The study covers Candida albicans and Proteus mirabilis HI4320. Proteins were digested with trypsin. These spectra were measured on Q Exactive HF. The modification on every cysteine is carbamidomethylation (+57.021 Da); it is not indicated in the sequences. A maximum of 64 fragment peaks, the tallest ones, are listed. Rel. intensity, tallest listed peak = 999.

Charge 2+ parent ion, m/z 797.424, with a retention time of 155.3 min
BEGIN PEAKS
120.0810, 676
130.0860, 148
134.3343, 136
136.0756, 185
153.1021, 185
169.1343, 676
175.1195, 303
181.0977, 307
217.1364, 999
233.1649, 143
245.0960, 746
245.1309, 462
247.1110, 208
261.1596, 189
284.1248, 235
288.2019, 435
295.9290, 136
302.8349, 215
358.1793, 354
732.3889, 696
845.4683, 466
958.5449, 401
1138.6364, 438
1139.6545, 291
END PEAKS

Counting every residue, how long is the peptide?
Its length is 13 residues.

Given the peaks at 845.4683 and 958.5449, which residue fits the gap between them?
Here the gap is 113.0766, a match for leucine or isoleucine (L/I) with its residue mass of 113.0841.

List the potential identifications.
IMFPM(+15.99)IISVEEIR
Reliability: firm

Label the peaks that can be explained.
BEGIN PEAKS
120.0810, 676 imm. F
130.0860, 148 ?
134.3343, 136 ?
136.0756, 185 ?
153.1021, 185 ?
169.1343, 676 ?
175.1195, 303 y1
181.0977, 307 ?
217.1364, 999 a2
233.1649, 143 ?
245.0960, 746 internal PM(+15.99)
245.1309, 462 b2
247.1110, 208 ?
261.1596, 189 ?
284.1248, 235 ?
288.2019, 435 y2
295.9290, 136 ?
302.8349, 215 ?
358.1793, 354 y6-NH3(2+)
732.3889, 696 y6
845.4683, 466 y7
958.5449, 401 y8
1138.6364, 438 y10-CH4SO
1139.6545, 291 ?
END PEAKS

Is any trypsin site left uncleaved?
It has none.

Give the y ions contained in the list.
y1, y2, y6, y7 and y8.